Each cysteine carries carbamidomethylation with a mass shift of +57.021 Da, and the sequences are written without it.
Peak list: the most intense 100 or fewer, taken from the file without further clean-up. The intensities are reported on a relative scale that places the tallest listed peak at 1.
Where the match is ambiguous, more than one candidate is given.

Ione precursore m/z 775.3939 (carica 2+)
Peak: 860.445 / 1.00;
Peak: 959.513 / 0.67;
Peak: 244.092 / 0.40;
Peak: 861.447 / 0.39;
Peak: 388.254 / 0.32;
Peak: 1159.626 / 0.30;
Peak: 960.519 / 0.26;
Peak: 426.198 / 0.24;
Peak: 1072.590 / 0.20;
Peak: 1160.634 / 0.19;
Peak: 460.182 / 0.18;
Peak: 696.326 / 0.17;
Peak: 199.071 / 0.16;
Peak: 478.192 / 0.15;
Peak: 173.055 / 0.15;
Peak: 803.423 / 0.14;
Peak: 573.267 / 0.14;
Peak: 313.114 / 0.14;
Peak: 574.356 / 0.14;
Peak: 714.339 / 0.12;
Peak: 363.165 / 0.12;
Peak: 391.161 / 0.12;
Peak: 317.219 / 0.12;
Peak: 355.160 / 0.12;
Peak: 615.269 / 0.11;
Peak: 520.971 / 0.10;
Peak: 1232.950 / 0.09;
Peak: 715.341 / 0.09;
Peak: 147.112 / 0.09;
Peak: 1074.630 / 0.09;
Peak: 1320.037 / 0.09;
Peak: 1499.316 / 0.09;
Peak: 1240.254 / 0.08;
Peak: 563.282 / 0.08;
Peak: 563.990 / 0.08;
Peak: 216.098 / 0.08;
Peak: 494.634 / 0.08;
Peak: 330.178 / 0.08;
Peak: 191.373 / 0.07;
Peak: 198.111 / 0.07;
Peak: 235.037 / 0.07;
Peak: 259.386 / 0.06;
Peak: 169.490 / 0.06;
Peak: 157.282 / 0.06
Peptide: N[+0.9840]GAFSLVGGGDSVAAVK [very strong, 98%]
Mods: deamidation on N1 | Formula: C67H108N18O24 | Error: -3.3 ppm | Protein: Phosphoglycerate kinase (pgk, A1E5U7) | Protein's organism: Flavobacterium johnsoniae | Observed mass: 1548.773 Da | Order not fixed by the main ion series: N1-G2, G9-D11, S12-V13, A15-V16
Fragment annotation: y1 (147.11) | y3 (317.22) | y4 (388.25) | y6 (574.36) | y9 (803.42) | y10 (860.45) | y11 (959.51) | y12 (1072.59) | y13 (1159.63) | b2 (173.06) | b3 (244.09) | b4 (391.16) | b5 (478.19) | b5-H2O (460.18) | b6-H2O (573.27) | a3 (216.10) | a4 (363.17) | y10 13C (861.45) | y11 13C (960.52) | y13 13C (1160.63)

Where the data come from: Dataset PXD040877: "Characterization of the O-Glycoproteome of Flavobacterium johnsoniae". The sample comes from Flavobacterium johnsoniae UW101. Recorded for this sample: strain: UW101; extract: SDS-PAGE gel bands, trypsin digest. Digested with trypsin. The mass spectrometer used for acquisition was Orbitrap Fusion Lumos.